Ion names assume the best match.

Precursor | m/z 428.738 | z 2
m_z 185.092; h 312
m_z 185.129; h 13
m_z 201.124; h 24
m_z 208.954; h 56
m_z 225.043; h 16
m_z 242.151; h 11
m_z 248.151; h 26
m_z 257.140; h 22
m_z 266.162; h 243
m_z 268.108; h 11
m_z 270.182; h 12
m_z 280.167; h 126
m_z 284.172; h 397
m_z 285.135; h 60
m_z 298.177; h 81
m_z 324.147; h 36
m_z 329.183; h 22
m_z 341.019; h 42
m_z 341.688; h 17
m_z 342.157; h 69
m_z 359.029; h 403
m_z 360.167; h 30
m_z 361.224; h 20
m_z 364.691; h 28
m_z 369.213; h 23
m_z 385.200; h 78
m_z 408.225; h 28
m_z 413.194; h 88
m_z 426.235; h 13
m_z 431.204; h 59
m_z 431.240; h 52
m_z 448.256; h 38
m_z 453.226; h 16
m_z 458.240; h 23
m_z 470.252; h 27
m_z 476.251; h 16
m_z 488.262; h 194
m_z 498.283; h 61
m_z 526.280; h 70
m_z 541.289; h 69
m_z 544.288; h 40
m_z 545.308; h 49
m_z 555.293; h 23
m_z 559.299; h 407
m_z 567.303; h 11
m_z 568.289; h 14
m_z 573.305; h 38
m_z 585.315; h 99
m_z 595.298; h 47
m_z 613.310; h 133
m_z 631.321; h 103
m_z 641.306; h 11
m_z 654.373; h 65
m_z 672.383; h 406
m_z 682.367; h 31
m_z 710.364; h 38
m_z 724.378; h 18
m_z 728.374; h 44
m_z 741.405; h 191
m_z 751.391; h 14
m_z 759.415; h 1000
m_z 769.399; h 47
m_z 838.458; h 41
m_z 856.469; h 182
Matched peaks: b(2) 185.092; internal LA 185.129; internal SL 201.124; internal LAG 242.151; internal FH-CO 257.140; y(2)-H2O 266.162; a(3) 270.182; b(3)-H2O 280.167; y(2) 284.172; internal FH 285.135; b(3) 298.177; internal SLAG 329.183; internal GFH 342.157; b(4) 369.213; b(5)-H2O 408.225; internal AGFH 413.194; b(5) 426.235; y(3) 431.240; y(4)-H2O 470.252; y(4) 488.262; a(6) 545.308; b(6)-H2O 555.293; y(5) 559.299; b(6) 573.305; y(6) 672.383; a(7) 682.367; b(7) 710.364; y(7)-H2O 741.405; y(7) 759.415; p 856.469
Match: PSLAGFHK - firm, 99%
Chemical formula: C40H61N11O10 | Calculated mass: 855.4603 Da | Explained intensity: 70% | Bonds covered: 7 of 7 | Protein match: Small ribosomal subunit protein eS7A (RPS7A, P26786) | Protein positions: 65-72 | Precursor neutral mass: 855.461 Da | Termini: one end was not made by the enzyme | Order not fixed by the main ion series: none

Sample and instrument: This one is from Saccharomyces cerevisiae. Recorded for this sample: material: affinity pull-down eluate. For digestion, trypsin was used. The data come from Orbitrap Fusion Lumos. Charge deconvolution was applied to those fragments whose charge was readable.